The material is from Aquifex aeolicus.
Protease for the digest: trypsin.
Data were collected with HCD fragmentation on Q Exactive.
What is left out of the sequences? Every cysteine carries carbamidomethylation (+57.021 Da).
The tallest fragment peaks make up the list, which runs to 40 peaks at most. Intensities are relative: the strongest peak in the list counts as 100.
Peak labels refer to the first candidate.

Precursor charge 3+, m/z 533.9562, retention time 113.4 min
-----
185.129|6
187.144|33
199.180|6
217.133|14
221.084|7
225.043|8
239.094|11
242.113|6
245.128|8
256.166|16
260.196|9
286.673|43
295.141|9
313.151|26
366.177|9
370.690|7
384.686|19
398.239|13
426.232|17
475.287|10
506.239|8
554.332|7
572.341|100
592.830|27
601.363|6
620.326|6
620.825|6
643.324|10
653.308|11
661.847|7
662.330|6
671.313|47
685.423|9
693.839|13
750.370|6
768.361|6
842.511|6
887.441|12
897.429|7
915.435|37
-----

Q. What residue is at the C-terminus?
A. K (lysine).

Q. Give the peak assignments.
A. y2 = 260.196; y5 = 475.287; y6 = 572.341; y6++ = 286.673; y7 = 685.423; b3 = 366.177; b6 = 671.313; b7 = 768.361; b7++ = 384.686; b8 = 915.435; y6-H2O = 554.332; b5-H2O = 506.239; b6-H2O = 653.308; b8-H2O = 897.429; a8 = 887.441; int. AI = 185.129; int. FP-CO = 217.133; int. PGS = 242.113; int. FP = 245.128; int. PGSA = 313.151; int. PGSAI = 426.232

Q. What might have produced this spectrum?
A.
* EVHTGFPFIPGSAIK | secure